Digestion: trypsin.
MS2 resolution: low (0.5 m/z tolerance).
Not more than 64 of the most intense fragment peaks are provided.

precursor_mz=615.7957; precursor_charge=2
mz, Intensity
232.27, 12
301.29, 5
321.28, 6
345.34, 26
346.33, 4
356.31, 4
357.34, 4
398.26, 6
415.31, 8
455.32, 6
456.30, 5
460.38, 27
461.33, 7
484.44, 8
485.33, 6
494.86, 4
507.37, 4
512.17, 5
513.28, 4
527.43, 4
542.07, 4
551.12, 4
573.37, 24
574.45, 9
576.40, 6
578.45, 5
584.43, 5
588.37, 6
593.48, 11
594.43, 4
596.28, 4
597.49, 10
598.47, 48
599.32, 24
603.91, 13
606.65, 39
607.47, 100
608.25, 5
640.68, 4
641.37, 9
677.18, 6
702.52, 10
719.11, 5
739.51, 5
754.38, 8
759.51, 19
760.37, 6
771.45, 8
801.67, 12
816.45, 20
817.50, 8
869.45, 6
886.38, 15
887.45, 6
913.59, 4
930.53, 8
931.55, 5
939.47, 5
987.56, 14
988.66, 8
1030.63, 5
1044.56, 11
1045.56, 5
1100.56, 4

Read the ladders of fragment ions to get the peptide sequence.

The 2+ precursor ion, m/z 615.7957, has neutral mass 1229.577 Da.

y series from the C-terminal end, starting value H2O + H+ (19.018):
y2 232.27: +213.25 = a gap that fits G + R, or N + V (order open)
y3 345.34: +113.07 = L/I
y4 460.38: +115.04 = D
y5 573.37: +112.99 = L/I
y6 702.52: +129.15 = E
y7 759.51: +56.99 = G
y8 816.45: +56.94 = G
y9 930.53: +114.08 = N
y10 987.56: +57.03 = G
y11 1044.56: +57.00 = G
From the last y ion to the whole peptide (MH+): 186.02 = W

b-ion series, N-terminus onward, starting at 1.007 (a proton):
b? 301.29: +300.28 = a gap that fits H + Y, or N + W (order open)
b? 415.31: +114.02 = N
b? 771.45: +356.14 = an open gap
b? 886.38: +114.93 = D
Between the last b ion and the whole peptide (MH+ - H2O): 326.19 = tentatively Y + Y

These steps get as far as WGGNGGELDL<gap 213.25>, leaving the gaps open. Each L may be isoleucine.

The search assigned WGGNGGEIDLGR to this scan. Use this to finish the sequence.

GR accounts for the 213.25 gap (calc. 213.123).
Whole peptide: calculated 1229.579 Da, measured 1229.577.

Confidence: confident
Matched peaks: 232.27 is y2; 345.34 is y3; 460.38 is y4; 573.37 is y5; 702.52 is y6; 759.51 is y7; 816.45 is y8; 930.53 is y9; 987.56 is y10; 1044.56 is y11; 301.29 is b3; 415.31 is b4; 771.45 is b8; 886.38 is b9; 913.59 is y9-NH3; 398.26 is b4-NH3; 455.32 is b5-NH3; 641.37 is b7-NH3; 754.38 is b8-NH3; 869.45 is b9-NH3; 606.65 is parent-H2O^2; 461.33 is y4 M+1; 574.45 is y5 M+1; 760.37 is y7 M+1; 817.50 is y8 M+1; 887.45 is b9 M+1; 931.55 is y9 M+1; 988.66 is y10 M+1; 1045.56 is y11 M+1